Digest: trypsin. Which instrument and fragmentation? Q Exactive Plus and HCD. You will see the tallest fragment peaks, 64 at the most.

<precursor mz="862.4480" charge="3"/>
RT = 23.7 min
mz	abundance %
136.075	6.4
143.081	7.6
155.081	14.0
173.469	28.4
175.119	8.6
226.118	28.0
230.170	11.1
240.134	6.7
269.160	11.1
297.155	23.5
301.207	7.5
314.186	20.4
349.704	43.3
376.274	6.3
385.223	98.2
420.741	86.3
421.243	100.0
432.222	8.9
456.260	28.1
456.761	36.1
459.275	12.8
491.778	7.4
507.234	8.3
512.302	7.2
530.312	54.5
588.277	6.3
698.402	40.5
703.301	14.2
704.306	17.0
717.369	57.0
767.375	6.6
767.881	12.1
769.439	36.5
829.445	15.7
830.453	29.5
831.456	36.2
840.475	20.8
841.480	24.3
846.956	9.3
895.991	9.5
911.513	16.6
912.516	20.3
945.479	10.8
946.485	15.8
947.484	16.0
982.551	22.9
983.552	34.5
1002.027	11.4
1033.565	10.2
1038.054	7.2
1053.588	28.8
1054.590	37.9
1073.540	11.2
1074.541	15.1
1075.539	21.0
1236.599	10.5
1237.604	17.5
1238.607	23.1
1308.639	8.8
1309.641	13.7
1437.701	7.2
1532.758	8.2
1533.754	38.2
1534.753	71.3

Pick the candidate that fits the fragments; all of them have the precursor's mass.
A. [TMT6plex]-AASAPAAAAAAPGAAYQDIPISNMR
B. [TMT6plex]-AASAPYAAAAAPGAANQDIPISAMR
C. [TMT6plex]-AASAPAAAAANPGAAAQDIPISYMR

[TMT6plex]-AASAPAAAAAAPGAAYQDIPISNMR, option A. In terms of matched b and y ions, the counts are 17 for A, 4 for B and 9 for C.

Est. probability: 99%
Labelled peaks: [(136.075, "imm(Y)"), (175.119, "y1"), (226.118, "internal APG"), (230.170, "whole tag"), (240.134, "internal APA"), (297.155, "internal AAPG"), (301.207, "b1"), (459.275, "b3"), (507.234, "y4"), (512.302, "b4-H2O"), (530.312, "b4"), (588.277, "internal PGAAYQ"), (698.402, "b6"), (717.369, "y6"), (769.439, "b7"), (830.453, "y7"), (840.475, "b8"), (911.513, "b9"), (945.479, "y8"), (982.551, "b10"), (1053.588, "b11"), (1054.590, "b11 isotope"), (1073.540, "y9"), (1236.599, "y10"), (1532.758, "y14")]